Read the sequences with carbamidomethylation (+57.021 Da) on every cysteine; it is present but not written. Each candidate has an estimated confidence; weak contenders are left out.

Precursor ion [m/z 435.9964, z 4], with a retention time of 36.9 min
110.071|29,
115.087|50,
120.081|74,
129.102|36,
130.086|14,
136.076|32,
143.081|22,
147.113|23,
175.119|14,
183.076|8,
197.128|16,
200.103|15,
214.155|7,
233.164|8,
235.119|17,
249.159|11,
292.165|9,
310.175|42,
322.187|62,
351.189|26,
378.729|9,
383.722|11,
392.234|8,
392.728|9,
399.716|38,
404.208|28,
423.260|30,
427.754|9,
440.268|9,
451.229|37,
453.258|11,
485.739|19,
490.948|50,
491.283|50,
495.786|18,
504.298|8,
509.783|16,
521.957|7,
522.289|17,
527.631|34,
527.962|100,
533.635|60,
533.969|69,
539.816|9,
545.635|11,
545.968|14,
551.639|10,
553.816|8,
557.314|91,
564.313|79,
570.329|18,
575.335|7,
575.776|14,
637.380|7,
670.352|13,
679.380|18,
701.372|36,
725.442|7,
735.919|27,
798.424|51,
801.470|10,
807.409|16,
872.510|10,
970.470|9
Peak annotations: 175.119: y1+ | 322.187: y2+ | 451.229: y3+ | 564.313: y4+ | 701.372: y5+ | 351.189: y5++ | 798.424: y6+ | 399.716: y6++ | 679.380: y10++ | 453.258: y10+++ | 735.919: y11++ | 490.948: y11+++ | 533.635: y12+++ | 557.314: y13+++ | 143.081: b2+ | 115.087: a2+ | 200.103: internal AQ | 235.119: internal PH | 110.071: imm(H) | 120.081: imm(F) | 491.283: y11+++ isotope | 533.969: y12+++ isotope
Interpretation: AAQLQRKFPHLEFR (confidence 99%)
Elemental formula: C80H125N25O19
Intensity explained: 57%
Bonds covered: 10 of 13
Protein: Porphobilinogen deaminase (HMBS, P08397)
Residues: 151-164
Observed mass: 1739.956 Da

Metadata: Species sampled: Homo sapiens. The protease here was trypsin. MS/MS fragmentation: HCD.